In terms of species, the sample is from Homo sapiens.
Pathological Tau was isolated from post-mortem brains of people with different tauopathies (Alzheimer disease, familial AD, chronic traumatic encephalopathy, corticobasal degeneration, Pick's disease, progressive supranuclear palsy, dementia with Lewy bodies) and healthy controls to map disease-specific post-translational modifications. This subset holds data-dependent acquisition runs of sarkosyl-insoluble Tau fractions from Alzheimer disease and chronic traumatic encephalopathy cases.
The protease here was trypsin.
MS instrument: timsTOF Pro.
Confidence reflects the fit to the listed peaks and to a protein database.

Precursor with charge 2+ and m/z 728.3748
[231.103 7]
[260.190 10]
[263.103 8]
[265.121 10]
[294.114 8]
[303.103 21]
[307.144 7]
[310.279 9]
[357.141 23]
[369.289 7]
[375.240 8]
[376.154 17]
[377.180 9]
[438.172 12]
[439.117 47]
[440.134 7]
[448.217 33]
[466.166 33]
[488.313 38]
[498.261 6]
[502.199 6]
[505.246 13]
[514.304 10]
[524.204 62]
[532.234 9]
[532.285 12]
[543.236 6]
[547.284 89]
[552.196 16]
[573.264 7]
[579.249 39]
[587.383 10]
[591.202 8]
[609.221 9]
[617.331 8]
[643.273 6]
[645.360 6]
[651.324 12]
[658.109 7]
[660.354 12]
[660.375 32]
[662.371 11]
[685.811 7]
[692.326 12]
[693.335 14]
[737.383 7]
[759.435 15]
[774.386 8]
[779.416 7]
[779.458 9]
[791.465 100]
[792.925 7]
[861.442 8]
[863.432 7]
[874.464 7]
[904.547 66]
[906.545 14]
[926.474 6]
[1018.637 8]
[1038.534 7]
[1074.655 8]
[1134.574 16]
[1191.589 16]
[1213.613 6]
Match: TEC(triox)GLLGFVLDLK
Conf.: good, 90%
Modifications: trioxidation on C3; Chemical formula: C64H106N14O22S; Cleavages seen: 6 of 12; Protein: Plasma membrane calcium-transporting ATPase 2 (ATP2B2, Q01814); Residues: 569-581; Organism: Homo sapiens; Precursor neutral mass: 1454.735 Da; Order not shown by the fragments: T1-C3, G7-F8, L10-K13
Ions assigned: 791.465 y(7) | 904.547 y(8) | 524.204 a(5) | 439.117 b(4) | 488.313 y(4) | 552.196 b(5) | 587.383 y(5) | 1074.655 y(10)